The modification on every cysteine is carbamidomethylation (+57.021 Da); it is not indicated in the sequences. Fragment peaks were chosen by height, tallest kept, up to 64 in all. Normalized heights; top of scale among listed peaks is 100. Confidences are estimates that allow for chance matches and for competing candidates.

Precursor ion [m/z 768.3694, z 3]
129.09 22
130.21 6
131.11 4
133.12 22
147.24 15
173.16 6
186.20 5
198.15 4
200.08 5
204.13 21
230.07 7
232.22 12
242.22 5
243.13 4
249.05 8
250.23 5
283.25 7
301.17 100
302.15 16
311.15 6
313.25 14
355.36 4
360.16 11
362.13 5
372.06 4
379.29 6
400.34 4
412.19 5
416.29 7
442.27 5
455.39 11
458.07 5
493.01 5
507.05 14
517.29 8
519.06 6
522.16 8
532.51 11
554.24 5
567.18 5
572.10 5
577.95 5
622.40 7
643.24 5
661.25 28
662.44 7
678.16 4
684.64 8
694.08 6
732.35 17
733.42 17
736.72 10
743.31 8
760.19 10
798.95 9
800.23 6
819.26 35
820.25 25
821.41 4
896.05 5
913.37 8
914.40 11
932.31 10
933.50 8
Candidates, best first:
1) KALQENDNVCAQLSAGSTDPGK: confident
Mods: only the fixed ones
Calculated monoisotopic mass: 2302.0859 Da
Precursor error: +0.2 ppm
Cleavages seen: 13 of 21
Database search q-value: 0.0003
Precursor neutral mass: 2302.086 Da
Residues the ladder does not order: K1-A2, Q4-N8, C10-A11, Q12-L13, G16-S17
Fragment annotation: 147.24 y1+ +K | 204.13 y2+ +G | 301.17 y3+ +P | 416.29 y4+ +D | 517.29 y5+ +T | 661.25 y7+ +GS | 732.35 y8+ +A | 819.26 y9+ +S | 200.08 b2+ +KA | 313.25 b3+ +L | 913.37 b8+ | 507.05 b9++ +V | 622.40 b11++ +CA | 129.09 y1-H2O+ | 914.40 y10-H2O+ | 932.31 y10+ or y18++ | 662.44 y7+ 13C

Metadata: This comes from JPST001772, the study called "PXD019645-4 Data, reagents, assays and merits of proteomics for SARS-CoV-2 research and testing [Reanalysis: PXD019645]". Peptides were generated by digestion with trypsin. Acquisition instrument: Orbitrap Fusion Lumos. Fragment tolerance: 0.5 m/z.